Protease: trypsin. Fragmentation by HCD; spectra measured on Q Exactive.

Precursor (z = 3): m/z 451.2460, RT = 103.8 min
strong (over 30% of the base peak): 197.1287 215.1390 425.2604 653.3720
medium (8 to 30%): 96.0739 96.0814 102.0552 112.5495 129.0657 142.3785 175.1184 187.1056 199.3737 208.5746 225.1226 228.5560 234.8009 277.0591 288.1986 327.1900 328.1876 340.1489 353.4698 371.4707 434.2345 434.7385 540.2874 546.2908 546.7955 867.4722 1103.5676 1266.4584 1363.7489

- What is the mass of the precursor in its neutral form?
  The calculation (m/z − 1.00728) × 3 returns 1350.716 Da.

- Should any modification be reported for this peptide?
  None to report.

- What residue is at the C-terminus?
  That is arginine (R).

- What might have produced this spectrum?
  1. EIELDVLDHLR (secure, 99%)

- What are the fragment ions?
  a2 (215.1390); y5 (653.3720); y3 (425.2604); y4 (540.2874); a1 (102.0552); y7 2+ iso1 (434.7385); y7 (867.4722); y7 2+ (434.2345); y2 (288.1986); y9-H2O 2+ iso1 (546.7955); b2-H2O (225.1226); y9-H2O 2+ (546.2908); y5 2+ (327.1900); y1 (175.1184); int. LDV (328.1876)

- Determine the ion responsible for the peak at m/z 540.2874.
  The ion y4 accounts for m/z 540.2874: the last 4 residues (DHLR), charge 1+.

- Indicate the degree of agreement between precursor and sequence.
  Computed m/z 451.2454, giving +1.4 ppm error.

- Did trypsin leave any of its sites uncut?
  None were missed.

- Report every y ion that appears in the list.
  y1, y2, y3, y4, y5 and y7.